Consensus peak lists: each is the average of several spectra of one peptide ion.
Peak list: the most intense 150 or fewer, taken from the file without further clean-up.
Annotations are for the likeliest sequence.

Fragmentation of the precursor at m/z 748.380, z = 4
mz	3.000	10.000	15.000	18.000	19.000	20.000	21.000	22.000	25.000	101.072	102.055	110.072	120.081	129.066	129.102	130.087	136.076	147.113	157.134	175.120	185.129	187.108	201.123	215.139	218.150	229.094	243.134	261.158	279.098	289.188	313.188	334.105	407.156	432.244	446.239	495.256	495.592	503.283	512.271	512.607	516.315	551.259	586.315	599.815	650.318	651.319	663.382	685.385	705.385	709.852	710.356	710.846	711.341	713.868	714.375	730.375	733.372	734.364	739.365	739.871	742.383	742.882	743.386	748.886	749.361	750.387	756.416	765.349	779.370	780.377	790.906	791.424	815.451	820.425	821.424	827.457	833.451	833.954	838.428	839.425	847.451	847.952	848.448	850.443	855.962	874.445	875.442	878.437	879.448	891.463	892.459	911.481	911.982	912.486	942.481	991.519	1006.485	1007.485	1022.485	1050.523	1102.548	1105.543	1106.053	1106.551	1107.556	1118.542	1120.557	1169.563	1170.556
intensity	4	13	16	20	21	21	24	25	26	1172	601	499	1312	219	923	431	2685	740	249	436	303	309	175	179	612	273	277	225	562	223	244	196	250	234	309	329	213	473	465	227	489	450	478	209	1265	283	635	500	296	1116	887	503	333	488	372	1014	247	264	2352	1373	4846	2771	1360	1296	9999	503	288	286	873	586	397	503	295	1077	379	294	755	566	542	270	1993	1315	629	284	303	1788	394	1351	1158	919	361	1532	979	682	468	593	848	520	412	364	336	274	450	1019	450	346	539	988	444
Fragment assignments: 147.11 [y1+ +K], 218.15 [y2+ +A], 432.24 [y4+ +DV], 503.28 [y5+ +A], 650.32 [y6+ +M[+15.9949]], 820.43 [y8+ +AV], 891.46 [y9+ +A], 446.24 [y9++], 1006.49 [y10+ +D], 1169.56 [y11+ +Y], 185.13 [b2+ +LA], 313.19 [b3+ +Q], 599.82 [b10++], 713.87 [b12++ +ID], 742.38 [b13++ +G], 495.26 [b13+++], 790.91 [b14++ +P], 847.45 [b15++ +L], 911.48 [b16++ +Q], 1050.52 [b18++ +YD], 129.10 [y1-H2O+], 130.09 [y1-NH3+], 201.12 [y2-NH3+], 586.32 [y6-CH4SO+], 685.39 [y7-CH4SO+], 756.42 [y8-CH4SO+], 827.46 [y9-CH4SO+], 874.45 [y9-NH3+], 942.48 [y10-CH4SO+], 1105.54 [y11-CH4SO+], 733.37 [b13-H2O++], 157.13 [a2+], 279.10 [internal YD], 334.11 [internal M[+15.9949]AD], 407.16 [internal QYD], 101.07 [imm. Q], 102.06 [imm. E], 136.08 [imm. Y], 495.59 [b13+++ isotope], 651.32 [y6+ isotope], 714.38 [b12++ isotope], 742.88 [b13++ isotope], 743.39 [b13++ 2nd isotope], 821.42 [y8+ isotope], 847.95 [b15++ isotope], 848.45 [b15++ 2nd isotope], 875.44 [y9-NH3+ isotope], 892.46 [y9+ isotope], 911.98 [b16++ isotope], 912.49 [b16++ 2nd isotope], 1007.49 [y10+ isotope], 1170.56 [y11+ isotope]
Potential peptides:
#1 LAQEKRPDLM[+15.9949]IDGPLQYDAAVM[+15.9949]ADVAK [0.99]
PTMs: oxidation on M10 and oxidation on M22; Calculated monoisotopic mass: 2989.4889 Da; Bond coverage: 16 of 26; Source protein: Phosphate acetyltransferase (pta, P0A9M8); Protein positions: 611-637; Organism: Escherichia coli; Order not shown by the fragments: L1-A2, E4-M10, I11-D12, A20-V21, D24-V25

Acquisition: Material from Escherichia coli was analysed. Fragmentation was done with HCD.